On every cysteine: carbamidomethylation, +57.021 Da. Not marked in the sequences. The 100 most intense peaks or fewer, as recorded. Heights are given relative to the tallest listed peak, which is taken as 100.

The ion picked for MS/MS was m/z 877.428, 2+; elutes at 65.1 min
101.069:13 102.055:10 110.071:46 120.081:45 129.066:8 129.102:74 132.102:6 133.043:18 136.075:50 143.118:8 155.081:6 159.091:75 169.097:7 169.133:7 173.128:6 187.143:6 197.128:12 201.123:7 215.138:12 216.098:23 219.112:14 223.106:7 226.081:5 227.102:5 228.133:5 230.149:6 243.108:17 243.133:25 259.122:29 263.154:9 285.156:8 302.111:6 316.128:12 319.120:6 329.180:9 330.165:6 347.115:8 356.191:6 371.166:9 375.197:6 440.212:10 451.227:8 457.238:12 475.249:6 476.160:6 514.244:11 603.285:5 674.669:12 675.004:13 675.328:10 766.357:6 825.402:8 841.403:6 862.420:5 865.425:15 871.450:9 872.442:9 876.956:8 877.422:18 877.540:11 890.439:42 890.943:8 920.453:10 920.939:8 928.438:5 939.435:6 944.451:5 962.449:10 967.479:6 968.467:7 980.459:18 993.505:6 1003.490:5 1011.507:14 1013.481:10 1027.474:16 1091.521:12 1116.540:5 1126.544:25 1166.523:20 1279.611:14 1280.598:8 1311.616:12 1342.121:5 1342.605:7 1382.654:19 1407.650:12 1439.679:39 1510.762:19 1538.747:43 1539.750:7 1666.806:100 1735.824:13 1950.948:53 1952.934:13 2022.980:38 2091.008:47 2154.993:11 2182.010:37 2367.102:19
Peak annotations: [(132.102, "y1"), (475.249, "y4"), (230.149, "b2"), (603.285, "b5"), (766.357, "b6"), (865.425, "b7"), (980.459, "b8"), (1166.523, "b9"), (1279.611, "b10"), (1407.650, "b11"), (215.138, "y2-18"), (329.180, "y3-18"), (330.165, "y3-17"), (457.238, "y4-18"), (962.449, "b8-18"), (101.069, "immonium Q"), (133.043, "immonium C(cam)"), (136.075, "immonium Y"), (159.091, "immonium W")]
Best candidate: TKVCNYVDWIQNTI
Confidence: 0.99
Formula: C78H120N20O24S
Theoretical neutral mass: 1752.8505 Da
Measured neutral mass: 1752.841 Da

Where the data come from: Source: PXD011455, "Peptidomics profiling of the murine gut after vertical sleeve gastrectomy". Taxonomy: Mus musculus. Recorded for this sample: extract: 80% acetonitrile supernatant, HLB solid phase extraction, reduced and alkylated peptides. No enzymatic digestion preceded the measurement of these peptides. The peptides were measured on Q Exactive.